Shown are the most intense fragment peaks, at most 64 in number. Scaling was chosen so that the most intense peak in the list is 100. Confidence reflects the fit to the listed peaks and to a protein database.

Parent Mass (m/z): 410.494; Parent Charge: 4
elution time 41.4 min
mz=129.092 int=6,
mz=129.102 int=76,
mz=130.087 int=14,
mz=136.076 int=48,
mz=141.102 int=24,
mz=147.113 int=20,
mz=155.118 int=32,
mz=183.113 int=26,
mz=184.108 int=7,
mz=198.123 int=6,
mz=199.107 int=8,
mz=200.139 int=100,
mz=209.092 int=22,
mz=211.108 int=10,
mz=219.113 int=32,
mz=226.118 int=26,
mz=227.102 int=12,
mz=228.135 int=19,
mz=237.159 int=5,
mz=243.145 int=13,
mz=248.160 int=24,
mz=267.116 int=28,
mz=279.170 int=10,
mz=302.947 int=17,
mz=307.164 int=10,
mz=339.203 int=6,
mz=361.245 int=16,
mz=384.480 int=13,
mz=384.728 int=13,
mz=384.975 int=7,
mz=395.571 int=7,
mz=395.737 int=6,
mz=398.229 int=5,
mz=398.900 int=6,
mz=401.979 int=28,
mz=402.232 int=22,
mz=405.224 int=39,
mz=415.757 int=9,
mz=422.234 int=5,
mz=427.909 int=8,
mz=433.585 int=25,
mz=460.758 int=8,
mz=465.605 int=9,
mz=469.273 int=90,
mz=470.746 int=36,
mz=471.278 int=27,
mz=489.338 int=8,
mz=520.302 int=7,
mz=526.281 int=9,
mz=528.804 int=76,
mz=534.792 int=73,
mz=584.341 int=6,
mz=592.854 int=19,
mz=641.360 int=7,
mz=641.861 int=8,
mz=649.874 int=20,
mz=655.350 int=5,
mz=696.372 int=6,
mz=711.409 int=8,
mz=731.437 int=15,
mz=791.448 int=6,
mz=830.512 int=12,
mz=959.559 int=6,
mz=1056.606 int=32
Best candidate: NILNKPEVNQKLTK, 99%
Formula: C72H127N21O22 | Explained intensity: 50% | Cleavages seen: 11 of 13 | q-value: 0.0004 | Protein: Kinesin-like protein KIF11 (KIF11, P52732) | Taxon: Homo sapiens | Precursor neutral mass: 1637.947 Da
Labelled peaks: {"147.113": "y1+", "248.160": "y2+", "361.245": "y3+", "489.338": "y4+", "731.437": "y6+", "830.512": "y7+", "415.757": "y7++", "959.559": "y8+", "1056.606": "y9+", "528.804": "y9++", "592.854": "y10++", "395.571": "y10+++", "649.874": "y11++", "433.585": "y11+++", "471.278": "y12+++", "228.135": "b2+", "405.224": "b7++", "129.102": "y1-H2O+", "130.087": "y1-NH3+", "584.341": "y10-NH3++", "641.360": "y11-NH3++", "211.108": "b2-NH3+", "791.448": "b7-H2O+", "200.139": "a2+", "199.107": "int(PE-CO)", "209.092": "int(PE-H2O)", "227.102": "int(PE)", "243.145": "int(NK)", "641.861": "y11-NH3++ isotope"}

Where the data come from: Derived from Homo sapiens. Experimental condition: strain: HEK293; material: cells; extract: FLAG immunoprecipitation. Digest: trypsin. Fragmentation was carried out by HCD, with Q Exactive HF as the instrument.